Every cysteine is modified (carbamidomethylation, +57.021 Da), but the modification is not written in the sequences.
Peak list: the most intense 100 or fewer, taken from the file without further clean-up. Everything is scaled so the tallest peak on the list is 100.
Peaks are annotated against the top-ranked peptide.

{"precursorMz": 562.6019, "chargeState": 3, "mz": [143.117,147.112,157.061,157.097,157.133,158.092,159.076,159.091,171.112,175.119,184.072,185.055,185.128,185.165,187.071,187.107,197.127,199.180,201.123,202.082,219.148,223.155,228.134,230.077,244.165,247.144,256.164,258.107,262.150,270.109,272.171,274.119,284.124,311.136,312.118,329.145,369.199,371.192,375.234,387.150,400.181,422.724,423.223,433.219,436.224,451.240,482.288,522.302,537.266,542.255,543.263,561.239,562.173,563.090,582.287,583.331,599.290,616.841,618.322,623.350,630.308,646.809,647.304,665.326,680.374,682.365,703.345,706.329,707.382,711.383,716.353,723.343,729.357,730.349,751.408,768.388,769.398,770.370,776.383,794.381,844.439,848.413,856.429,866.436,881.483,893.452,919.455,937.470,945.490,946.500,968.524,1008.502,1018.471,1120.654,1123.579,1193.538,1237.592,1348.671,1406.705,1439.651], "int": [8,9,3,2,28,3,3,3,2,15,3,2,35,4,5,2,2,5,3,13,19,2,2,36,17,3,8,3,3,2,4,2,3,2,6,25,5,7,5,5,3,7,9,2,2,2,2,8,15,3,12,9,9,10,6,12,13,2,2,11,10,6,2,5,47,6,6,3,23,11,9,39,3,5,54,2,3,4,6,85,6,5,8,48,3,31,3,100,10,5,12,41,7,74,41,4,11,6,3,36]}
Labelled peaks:
y1 +R	175.119
y3 +SI	375.234
y4 +F	522.302
y7 +GAG	707.382
y8 +H	844.439
y8^2	422.724
y9 +T	945.490
y11 +YE	1237.592
y13 +SD	1439.651
b2 +FV	247.144
y1-NH3	158.092
a2	219.148
y9 isotope	946.500
Candidate: FVSDYETHGAGFSIR
Probability correct: 90%
PTMs: none | Calculated monoisotopic mass: 1684.7845 Da | Mass error: -0.4 ppm | Share of listed intensity explained: 12% | Backbone bonds with an ion: 8 of 14 | Protein's organism: Homo sapiens | Order taken from the database: F1-V2, S3-D4, Y5-E6, G9-G11, S13-I14

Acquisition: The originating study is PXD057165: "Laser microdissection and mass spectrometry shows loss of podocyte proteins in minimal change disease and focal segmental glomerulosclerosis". The sample is from Homo sapiens. Experimental condition: material: kidney glomeruli (laser-microdissected, FFPE biopsy); clinical group: control (time zero kidney transplant). Proteins were proteolysed with trypsin. Acquisition instrument: Q Exactive.